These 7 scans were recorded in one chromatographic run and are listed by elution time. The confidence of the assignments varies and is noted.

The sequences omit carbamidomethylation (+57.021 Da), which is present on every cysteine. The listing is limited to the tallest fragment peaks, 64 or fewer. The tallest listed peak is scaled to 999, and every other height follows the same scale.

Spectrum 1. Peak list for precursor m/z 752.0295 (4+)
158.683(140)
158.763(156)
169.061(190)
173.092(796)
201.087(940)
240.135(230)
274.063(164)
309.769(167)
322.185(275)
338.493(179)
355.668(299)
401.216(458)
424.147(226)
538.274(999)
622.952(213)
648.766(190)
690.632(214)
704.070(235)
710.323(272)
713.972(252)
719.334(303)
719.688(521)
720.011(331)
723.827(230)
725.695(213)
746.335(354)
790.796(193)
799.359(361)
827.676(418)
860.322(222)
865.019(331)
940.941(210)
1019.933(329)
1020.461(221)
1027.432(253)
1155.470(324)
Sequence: AEEGGES[Phospho]EGDAS[Phospho]EKDAKEGGSDGDHPER
ID confidence: 85%
PTMs: phosphorylation on S7 and phosphorylation on S12
Formula: C110H171N35O60P2
From protein: 17S U2 SnRNP complex component HTATSF1 (Htatsf1, Q8BGC0)
Order taken from the database: A1-E2, E3-E13, K14-K17, E18-D22, G23-D24, P26-R28
Fragment ions: 173.09 (a2), 201.09 (b2), 355.67 (y6++), 401.22 (y3), 538.27 (y4), 710.32 (y6), 799.36 (y15++), 1019.93 (y20-H3PO4++), 1155.47 (y11)

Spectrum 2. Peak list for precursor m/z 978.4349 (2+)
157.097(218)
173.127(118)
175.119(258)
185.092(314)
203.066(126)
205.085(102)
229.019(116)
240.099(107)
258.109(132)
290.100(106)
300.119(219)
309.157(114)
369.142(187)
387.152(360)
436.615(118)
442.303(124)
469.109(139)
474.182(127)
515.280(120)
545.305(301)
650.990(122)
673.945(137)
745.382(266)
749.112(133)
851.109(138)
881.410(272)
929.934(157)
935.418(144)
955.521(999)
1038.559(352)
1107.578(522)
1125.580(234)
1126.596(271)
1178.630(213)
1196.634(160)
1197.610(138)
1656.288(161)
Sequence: SPSDSSTAST[Phospho]PIAEQIER
ID confidence: 95%
PTMs: phosphorylation on T10
Formula: C76H127N22O36P
From protein: Drebrin (Dbn1, Q9QXS6)
Order taken from the database: S1-P2, S3-D4, S6-T10, P11-I12, A13-E14, Q15-E17
Fragment ions: 157.10 (a2), 175.12 (y1), 185.09 (b2), 203.07 (internal-SD), 240.10 (internal-EQ-H2O), 258.11 (internal-EQ), 290.10 (internal-SDS), 300.12 (internal-PSD), 369.14 (b4-H2O), 387.15 (b4), 474.18 (b5), 545.31 (y4), 745.38 (y6), 955.52 (y8), 1038.56 (y9-H3PO4), 1125.58 (y10-H3PO4), 1196.63 (y11-H3PO4)

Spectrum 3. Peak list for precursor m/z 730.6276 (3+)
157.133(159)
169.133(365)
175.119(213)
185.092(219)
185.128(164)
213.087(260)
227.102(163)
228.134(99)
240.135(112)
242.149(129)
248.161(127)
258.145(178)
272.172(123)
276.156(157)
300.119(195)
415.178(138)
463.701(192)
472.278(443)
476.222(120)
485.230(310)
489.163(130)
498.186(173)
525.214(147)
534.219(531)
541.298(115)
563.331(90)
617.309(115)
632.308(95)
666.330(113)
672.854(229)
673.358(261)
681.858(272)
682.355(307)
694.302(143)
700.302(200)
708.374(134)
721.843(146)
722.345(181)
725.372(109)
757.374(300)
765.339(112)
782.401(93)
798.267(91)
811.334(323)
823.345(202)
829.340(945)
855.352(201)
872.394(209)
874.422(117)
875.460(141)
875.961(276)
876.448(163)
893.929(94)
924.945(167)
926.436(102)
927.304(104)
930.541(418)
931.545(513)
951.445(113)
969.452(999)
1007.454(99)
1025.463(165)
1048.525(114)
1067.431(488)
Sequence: ASLS[Phospho]PM[Oxidation]DEPVPDSES[Phospho]PVEK
ID confidence: 75%
Alternative assignments: AS[Phospho]LSPM[Oxidation]DEPVPDSES[Phospho]PVEK (10%)
Same sequence; the site is what is uncertain.
From protein: Microtubule-associated protein 1B (Map1b, P14873)
Fragment ions, assuming the first: 185.09 (internal-PD-CO), 213.09 (internal-PD), 227.10 (internal-EP), 258.15 (y2-H2O), 276.16 (y2), 300.12 (internal-PDS), 472.28 (y4), 485.23 (y9-H3PO4++), 489.16 (internal-PM[Oxidation]DE), 525.21 (y9-H2O++), 534.22 (y9++), 541.30 (y5-H3PO4), 700.30 (b7-H3PO4), 757.37 (y7-H3PO4), 829.34 (b8-H3PO4), 855.35 (y7), 872.39 (y8-H3PO4), 969.45 (y9-H3PO4), 1025.46 (b10-H3PO4), 1067.43 (y9)

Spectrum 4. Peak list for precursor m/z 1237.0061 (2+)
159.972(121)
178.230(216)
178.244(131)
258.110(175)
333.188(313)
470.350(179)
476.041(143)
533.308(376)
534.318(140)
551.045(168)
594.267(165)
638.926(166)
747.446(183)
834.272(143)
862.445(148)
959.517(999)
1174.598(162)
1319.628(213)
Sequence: DGVEDGDSQGDGS[Phospho]SQPDTISIASR
ID confidence: 30%
Alternative assignments: DGVEDGDS[Phospho]QGDGSSQPDTISIASR (25%); DGVEDGDSQGDGSS[Phospho]QPDTISIASR (5%)
Same sequence; the site is what is uncertain.
Fragment ions, assuming the first: 333.19 (y3), 533.31 (y5), 747.45 (y7), 959.52 (y9), 1174.60 (y11)

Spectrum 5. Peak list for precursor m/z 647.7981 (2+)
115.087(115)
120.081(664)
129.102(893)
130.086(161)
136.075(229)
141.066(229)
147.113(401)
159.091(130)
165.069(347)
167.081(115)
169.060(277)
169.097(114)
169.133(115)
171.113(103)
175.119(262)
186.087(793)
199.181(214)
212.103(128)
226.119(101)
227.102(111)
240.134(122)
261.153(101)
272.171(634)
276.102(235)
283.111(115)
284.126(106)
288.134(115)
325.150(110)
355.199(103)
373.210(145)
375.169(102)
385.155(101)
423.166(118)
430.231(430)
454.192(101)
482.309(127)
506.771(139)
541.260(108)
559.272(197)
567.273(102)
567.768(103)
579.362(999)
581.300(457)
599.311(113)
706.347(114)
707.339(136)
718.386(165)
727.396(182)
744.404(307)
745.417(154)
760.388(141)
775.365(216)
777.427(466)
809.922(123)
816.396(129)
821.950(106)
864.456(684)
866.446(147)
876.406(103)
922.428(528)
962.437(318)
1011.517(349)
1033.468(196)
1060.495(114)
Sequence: ANFSES[Phospho]PPLPR
ID confidence: 95%
PTMs: phosphorylation on S6
Formula: C54H84N15O20P
From protein: Proline rich 36 (Prr36, E9PV26)
Order taken from the database: A1-N2, S4-S6, P8-L9
Fragment ions: 120.08 (Imm-F), 169.06 (b2-NH3), 175.12 (y1), 186.09 (b2), 272.17 (y2), 482.31 (y4), 579.36 (y5), 777.43 (y7-H3PO4), 864.46 (y8-H3PO4), 962.44 (y8), 1011.52 (y9-H3PO4)

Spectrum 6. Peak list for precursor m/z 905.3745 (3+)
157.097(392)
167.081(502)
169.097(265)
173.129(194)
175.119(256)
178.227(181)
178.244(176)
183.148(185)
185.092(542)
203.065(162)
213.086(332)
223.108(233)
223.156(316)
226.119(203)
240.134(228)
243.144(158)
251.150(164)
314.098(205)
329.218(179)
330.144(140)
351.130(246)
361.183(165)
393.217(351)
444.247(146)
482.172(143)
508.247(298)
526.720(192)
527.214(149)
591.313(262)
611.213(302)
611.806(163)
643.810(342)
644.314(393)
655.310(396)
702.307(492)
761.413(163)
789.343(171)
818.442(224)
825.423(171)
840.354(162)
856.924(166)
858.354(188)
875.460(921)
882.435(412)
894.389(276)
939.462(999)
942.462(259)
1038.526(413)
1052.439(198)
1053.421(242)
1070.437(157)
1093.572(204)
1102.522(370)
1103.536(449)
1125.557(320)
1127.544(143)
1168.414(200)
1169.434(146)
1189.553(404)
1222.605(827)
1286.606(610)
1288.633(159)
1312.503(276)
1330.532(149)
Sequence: DSENKGASS[Phospho]PDMEPSYGGGLFDM[Oxidation]VK
ID confidence: 95%
Alternative assignments: DSENKGAS[Phospho]SPDMEPSYGGGLFDM[Oxidation]VK (5%)
Same sequence; the site is what is uncertain.
PTMs: phosphorylation on S9 and oxidation on M23
Formula: C110H169N28O46PS2
From protein: Auxilin (Dnajc6, Q80TZ3)
Order taken from the database: D1-S2, E3-A7, S9-D11, M12-E13, G19-L20, M23-K25
Fragment ions, assuming the first: 203.07 (b2), 314.10 (b3-H2O), 329.22 (y3-CH4SO), 393.22 (y3), 444.25 (y4-CH4SO), 508.25 (y4), 591.31 (y5-CH4SO), 611.81 (y12-CH4SO++), 643.81 (y12++), 644.31 (y12++ iso1), 655.31 (y5), 702.31 (b7), 789.34 (b8), 818.44 (y8-CH4SO), 825.42 (y7), 858.35 (b9-H3PO4), 875.46 (y9-CH4SO), 882.44 (y8), 939.46 (y9), 1038.53 (y10-CH4SO), 1070.44 (b11-H3PO4), 1102.52 (y10), 1125.56 (y11-CH4SO), 1168.41 (b11), 1189.55 (y11), 1222.61 (y12-CH4SO), 1286.61 (y12), 1330.53 (b13-H3PO4)

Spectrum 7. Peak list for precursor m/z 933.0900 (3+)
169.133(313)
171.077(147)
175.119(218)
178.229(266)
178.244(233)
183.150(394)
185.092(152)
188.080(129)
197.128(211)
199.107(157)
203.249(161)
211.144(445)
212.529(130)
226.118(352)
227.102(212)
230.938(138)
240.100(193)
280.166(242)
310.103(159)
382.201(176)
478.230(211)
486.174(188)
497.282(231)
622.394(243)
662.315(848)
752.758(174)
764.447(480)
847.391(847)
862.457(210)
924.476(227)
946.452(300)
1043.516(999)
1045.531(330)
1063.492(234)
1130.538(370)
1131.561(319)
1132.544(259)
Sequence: IPIVAQNS[Phospho]EEES[Phospho]PLSPVGQPMGMAR
ID confidence: 75%
Alternative assignments: IPIVAQNSEEES[Phospho]PLS[Phospho]PVGQPMGMAR (10%)
Same sequence; the site is what is uncertain.
From protein: Protein piccolo (Pclo, Q9QYX7)
Fragment ions, assuming the first: 169.13 (internal-PV-CO), 175.12 (y1), 183.15 (a2), 185.09 (internal-SP), 197.13 (internal-PV), 211.14 (b2), 226.12 (internal-QP), 622.39 (b6), 662.32 (y6), 847.39 (y8), 946.45 (y9), 1043.52 (y10), 1130.54 (y11)

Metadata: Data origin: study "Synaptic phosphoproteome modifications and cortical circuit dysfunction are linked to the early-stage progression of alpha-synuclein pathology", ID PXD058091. The material is from Mus musculus. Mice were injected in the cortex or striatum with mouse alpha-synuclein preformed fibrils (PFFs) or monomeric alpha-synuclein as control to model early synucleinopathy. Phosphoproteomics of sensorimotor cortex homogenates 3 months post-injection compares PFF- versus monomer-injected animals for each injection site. Recorded for this sample: strain: C57; material: sensorimotor cortex homogenate; treatment: monomeric alpha-synuclein (control); time: 3 months post-injection; extract: phosphopeptide enrichment (PolyMAC). The digest was prepared with trypsin. Setup: Orbitrap Fusion Lumos, HCD.